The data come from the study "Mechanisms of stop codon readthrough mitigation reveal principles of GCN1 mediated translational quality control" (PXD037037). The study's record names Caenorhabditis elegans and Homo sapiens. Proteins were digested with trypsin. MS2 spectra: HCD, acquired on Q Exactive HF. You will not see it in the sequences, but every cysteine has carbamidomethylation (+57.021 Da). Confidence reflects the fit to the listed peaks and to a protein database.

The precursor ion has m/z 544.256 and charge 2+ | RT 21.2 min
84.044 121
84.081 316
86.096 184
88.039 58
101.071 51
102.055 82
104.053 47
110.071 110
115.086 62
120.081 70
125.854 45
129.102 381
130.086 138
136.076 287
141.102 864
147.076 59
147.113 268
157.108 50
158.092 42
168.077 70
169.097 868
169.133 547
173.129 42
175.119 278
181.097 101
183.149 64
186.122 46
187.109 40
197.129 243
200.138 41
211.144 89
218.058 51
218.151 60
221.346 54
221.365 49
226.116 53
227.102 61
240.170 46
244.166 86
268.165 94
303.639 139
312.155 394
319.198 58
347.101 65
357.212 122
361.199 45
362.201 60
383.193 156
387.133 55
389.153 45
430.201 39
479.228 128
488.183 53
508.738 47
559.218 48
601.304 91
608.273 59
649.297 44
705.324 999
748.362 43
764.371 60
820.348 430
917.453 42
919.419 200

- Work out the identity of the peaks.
  147.113 y1 +K, 218.151 y2 +A, 319.198 y3 +T, 479.228 y4 +C, 608.273 y5 +E, 705.324 y6 +P, 820.348 y7 +D, 919.419 y8 +V, 508.738 y9^2 +P, 169.097 b2 +AP, 268.165 b3 +V, 383.193 b4 +D, 129.102 y1-18, 130.086 y1-17, 200.138 y2-18, 141.102 a2, 240.170 a3, 169.133 int. PV-28, 197.129 int. PV, 227.102 int. PE, 312.155 int. PVD, 387.133 int. PEC, 488.183 int. PECT, 559.218 int. PECTA, 84.044 imm(E-18), 84.081 imm(K-17), 88.039 imm(D), 102.055 imm(E)

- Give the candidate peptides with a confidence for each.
  APVDPECTAK
Estimated confidence: 0.99
Alternative assignments: n/a

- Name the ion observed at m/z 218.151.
  You are looking at y2 at m/z 218.151, which corresponds to the last 2 residues (AK), charge 1+.

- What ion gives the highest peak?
  mz=705.324; ion=y6; description=the last 6 residues (PECTAK), charge 1+